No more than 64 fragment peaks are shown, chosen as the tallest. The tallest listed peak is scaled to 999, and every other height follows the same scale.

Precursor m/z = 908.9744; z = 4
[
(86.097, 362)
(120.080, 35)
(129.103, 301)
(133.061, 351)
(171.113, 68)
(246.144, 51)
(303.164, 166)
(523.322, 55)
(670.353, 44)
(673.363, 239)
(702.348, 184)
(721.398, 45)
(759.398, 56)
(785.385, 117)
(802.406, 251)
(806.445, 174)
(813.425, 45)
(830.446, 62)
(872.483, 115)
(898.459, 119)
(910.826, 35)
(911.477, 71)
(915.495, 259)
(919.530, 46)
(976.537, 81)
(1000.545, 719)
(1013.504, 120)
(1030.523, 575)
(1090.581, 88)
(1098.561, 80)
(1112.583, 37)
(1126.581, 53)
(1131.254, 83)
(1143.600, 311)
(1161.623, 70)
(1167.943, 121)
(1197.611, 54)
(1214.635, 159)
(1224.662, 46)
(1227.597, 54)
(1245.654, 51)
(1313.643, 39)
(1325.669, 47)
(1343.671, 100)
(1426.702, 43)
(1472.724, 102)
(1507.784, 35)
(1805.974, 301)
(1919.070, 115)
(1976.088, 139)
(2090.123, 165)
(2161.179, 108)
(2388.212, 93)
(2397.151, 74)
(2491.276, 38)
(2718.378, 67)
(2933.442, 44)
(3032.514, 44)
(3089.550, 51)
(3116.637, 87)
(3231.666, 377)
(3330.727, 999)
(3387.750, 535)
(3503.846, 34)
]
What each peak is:
133.061 y1 +N
246.144 y2 +L
303.164 y3 +G
673.363 y6 +RDV
802.406 y7 +E
915.495 y8 +L
1030.523 y9 +D
1143.600 y10 +L
1214.635 y11 +A
1343.671 y12 +E
1472.724 y13 +E
171.113 b2 +GL
759.398 b7
872.483 b8 +L
1000.545 b9 +Q
1805.974 b17
1919.070 b18 +L
1976.088 b19 +G
2090.123 b20 +N
2161.179 b21 +A
1245.654 b24 2+ +EEA
2718.378 b26 +LD
3116.637 b29 +LER
3231.666 b30 +D
3330.727 b31 +V
3387.750 b32 +G
785.385 y7-NH3
898.459 y8-NH3
1013.504 y9-NH3
1126.581 y10-NH3
1197.611 y11-NH3
1325.669 y12-H2O
523.322 int PPKVT
702.348 int PFSELQ
86.097 Imm-L/I
120.080 Imm-F
Peptide: GLKPFSELQPPKVTPADLGNAEEALDLERDVGLN
Certainty: 99%
Modifications: none | Formula: C160H258N42O54 | Monoisotopic mass: 3631.8734 Da | Precursor mass error: -1.3 ppm | Share of listed intensity explained: 79% | Bond coverage: 21 of 33 | Neutral mass: 3631.868 Da | Order not fixed by the main ion series: G1-L2, K3-E7, P10-D17

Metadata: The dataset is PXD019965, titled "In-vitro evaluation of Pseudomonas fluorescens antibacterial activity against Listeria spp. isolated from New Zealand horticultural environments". Organism: Pseudomonas fluorescens. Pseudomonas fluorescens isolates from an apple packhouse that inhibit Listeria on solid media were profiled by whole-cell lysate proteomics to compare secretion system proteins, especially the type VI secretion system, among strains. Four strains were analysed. The sample: material: cells; medium: BHI broth; time: 24 h growth; extract: whole-cell lysate, tryptic digest. The protease used was trypsin. The experiment used TripleTOF 6600 as its mass spectrometer.